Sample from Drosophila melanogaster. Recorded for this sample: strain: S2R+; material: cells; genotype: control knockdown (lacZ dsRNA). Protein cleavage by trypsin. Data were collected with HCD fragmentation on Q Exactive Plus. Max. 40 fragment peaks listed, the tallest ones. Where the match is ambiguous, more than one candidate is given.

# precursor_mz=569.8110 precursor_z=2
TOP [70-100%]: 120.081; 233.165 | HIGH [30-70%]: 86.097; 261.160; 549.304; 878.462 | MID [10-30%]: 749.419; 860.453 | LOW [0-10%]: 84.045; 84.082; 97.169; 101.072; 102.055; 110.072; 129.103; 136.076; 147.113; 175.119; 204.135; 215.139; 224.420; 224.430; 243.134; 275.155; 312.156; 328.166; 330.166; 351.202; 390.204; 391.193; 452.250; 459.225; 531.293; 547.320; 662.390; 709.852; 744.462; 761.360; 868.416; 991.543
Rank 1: FLESLPTFGK (very strong)
Theoretical neutral mass: 1137.6070 Da
Precursor error: +0.4 ppm
Intensity explained: 92%
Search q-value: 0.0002
Source protein: Presequence protease, mitochondrial (CG3107, Q9V9E3)
Organism: Drosophila melanogaster
Observed mass: 1137.607 Da
Residues whose order the peaks leave open: none
Peak labels: 84.045 -> Imm-E-H2O, 84.082 -> Imm-K-NH3, 86.097 -> Imm-L/I, 102.055 -> Imm-E, 120.081 -> Imm-F, 129.103 -> y1-H2O, 147.113 -> y1, 204.135 -> y2, 215.139 -> LE-CO internal, 233.165 -> a2, 243.134 -> LE internal, 261.160 -> b2, 275.155 -> y5++, 312.156 -> LES-H2O internal, 330.166 -> LES internal, 351.202 -> y3, 390.204 -> b3, 452.250 -> y4, 459.225 -> b4-H2O, 531.293 -> y5-H2O, 549.304 -> y5, 662.390 -> y6, 749.419 -> y7, 860.453 -> y8-H2O, 878.462 -> y8, 991.543 -> y9